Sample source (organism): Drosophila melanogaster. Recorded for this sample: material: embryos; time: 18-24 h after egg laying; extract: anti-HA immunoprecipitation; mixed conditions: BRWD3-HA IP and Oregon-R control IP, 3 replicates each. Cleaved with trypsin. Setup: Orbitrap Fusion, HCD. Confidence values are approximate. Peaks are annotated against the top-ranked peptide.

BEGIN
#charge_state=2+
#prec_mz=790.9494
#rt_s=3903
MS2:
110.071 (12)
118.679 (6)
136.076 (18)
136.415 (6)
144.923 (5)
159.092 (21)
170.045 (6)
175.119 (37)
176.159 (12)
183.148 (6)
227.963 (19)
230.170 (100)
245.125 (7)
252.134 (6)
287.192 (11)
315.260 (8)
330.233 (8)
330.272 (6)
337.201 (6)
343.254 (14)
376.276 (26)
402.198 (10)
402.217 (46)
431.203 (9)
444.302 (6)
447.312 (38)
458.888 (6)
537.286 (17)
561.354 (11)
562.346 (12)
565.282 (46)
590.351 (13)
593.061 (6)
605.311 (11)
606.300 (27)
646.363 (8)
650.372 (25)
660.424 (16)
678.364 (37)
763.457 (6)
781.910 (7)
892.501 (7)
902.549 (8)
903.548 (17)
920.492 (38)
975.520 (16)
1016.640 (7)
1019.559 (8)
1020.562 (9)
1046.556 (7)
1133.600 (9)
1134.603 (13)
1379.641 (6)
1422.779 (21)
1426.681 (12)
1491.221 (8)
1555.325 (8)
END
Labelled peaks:
| m/z | ion |
|---|---|
| 376.276 | y1 |
| 447.312 | y2 |
| 562.346 | y3 |
| 590.351 | y8(2+) |
| 287.192 | b1 |
| 402.217 | b2 |
| 565.282 | b3 |
| 678.364 | b4 |
| 920.492 | b6 |
| 1019.559 | b7 |
| 1134.603 | b8 |
| 537.286 | a3 |
| 650.372 | a4 |
| 892.501 | a6 |
| 136.076 | Imm-Y |
| 230.170 | tag ion |
| 1020.562 | b7 iso1 |
Peptide candidates:
1. (tmt)-GDYILEVN(deam)AK(tmt)	more likely than not
2. (tmt)-GDYILEVNAK(tmt) selected as M+1	less likely
The 1 Da shift has two readings: isotope or deamidation.